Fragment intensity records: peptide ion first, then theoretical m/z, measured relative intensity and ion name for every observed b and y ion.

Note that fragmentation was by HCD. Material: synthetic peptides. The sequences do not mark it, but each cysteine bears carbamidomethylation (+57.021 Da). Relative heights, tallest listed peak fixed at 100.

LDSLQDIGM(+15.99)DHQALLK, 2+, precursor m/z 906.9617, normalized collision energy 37
147.1128 40 y1+
229.1183 100 b2+
260.1969 31 y2+
316.1503 88 b3+
373.2809 17 y3+
444.3181 21 y4+
572.3766 22 y5+
709.4355 37 y6+
824.4625 15 y7+
1028.5193 28 y9+
1141.6034 13 y10+

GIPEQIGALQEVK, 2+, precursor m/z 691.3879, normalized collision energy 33
147.1128 13 y1+
171.1128 5 b2+
246.1812 17 y2+
268.1656 1 b3+
372.7162 1 y7++
375.2238 9 y3+
397.2082 1 b4+
429.2582 1 y8++
493.2875 2 y9++
503.2824 14 y4+
525.2667 6 b5+
557.8088 1 y10++
606.3351 80 y11++
616.3665 18 y5+
638.3508 2 b6+
662.8772 1 y12++
687.4036 13 y6+
695.3723 1 b7+
744.4250 100 y7+
857.5091 48 y8+
985.5677 34 y9+
1114.6102 21 y10+
1211.6631 18 y11+

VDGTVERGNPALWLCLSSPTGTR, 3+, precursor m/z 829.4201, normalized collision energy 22
489.7373 13 y9++
531.2885 55 y5+
546.2793 19 y10++
548.7727 20 b11++
605.3148 22 b12++
618.3206 65 y6+
639.3190 20 y11++
698.3544 68 b13++
705.3526 73 y7+
754.8964 54 b14++
779.9059 13 y14++
818.4366 47 y8+
834.9117 22 b15++
891.4538 32 b16++
928.4483 19 b9+
934.9698 45 b17++
978.4673 100 y9+
1025.5011 15 b10+
1091.5514 27 y10+
1209.6222 46 b12+
1277.6307 22 y11+
1395.7015 27 b13+
1508.7856 20 b14+

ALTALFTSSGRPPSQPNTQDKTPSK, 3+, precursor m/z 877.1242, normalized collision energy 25
147.1128 1 y1+
185.1284 16 b2+
286.1761 25 b3+
331.1976 14 y3+
357.2133 47 b4+
432.2453 5 y4+
470.2973 31 b5+
558.2882 10 y10++
560.3402 7 y5+
617.3657 13 b6+
675.3672 2 y6+
718.4134 6 b7+
762.8863 18 y14++
803.4258 1 y7+
805.4454 2 b8+
840.9368 3 y15++
869.4476 28 y16++
892.4775 1 b9+
904.4734 1 y8+
912.9636 25 y17++
913.9734 10 b18++
956.4796 48 y18++
1007.0034 80 y19++
1080.5376 100 y20++
1105.6000 7 b11+
1115.5691 8 y10+
1137.0797 28 y21++
1172.5983 10 y22++
1223.1221 11 y23++
1524.7653 1 y14+

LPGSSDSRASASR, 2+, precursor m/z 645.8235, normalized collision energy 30
175.1190 47 y1+
211.1441 5 b2+
367.6988 100 y7++
420.2201 6 y4+
425.2123 3 y8++
491.2572 14 y5+
540.7551 97 y11++
557.2566 43 b6+
558.7676 3 b12++
589.2814 73 y12++
734.3904 40 y7+
800.3897 5 b8+
1080.5028 4 y11+
1116.5280 23 b12+

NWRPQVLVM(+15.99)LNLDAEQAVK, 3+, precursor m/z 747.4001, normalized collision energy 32
147.1128 33 y1+
246.1812 6 y2+
317.2183 14 y3+
341.6746 8 b5++
391.2088 40 b6++
445.2769 21 y4+
447.7509 44 b7++
457.2306 26 b3+
497.2851 33 b8++
570.8028 42 b9++
574.3195 18 y5+
645.3566 40 y6+
682.3420 24 b5+
684.3663 6 b11++
730.3949 6 y13++
740.9083 8 b12++
760.3835 73 y7+
781.4104 90 b6+
873.4677 64 y8+
894.4944 100 b7+
987.5106 71 y9+
993.5629 69 b8+
1100.5946 38 y10+
1140.5983 33 b9+
1247.6300 17 y11+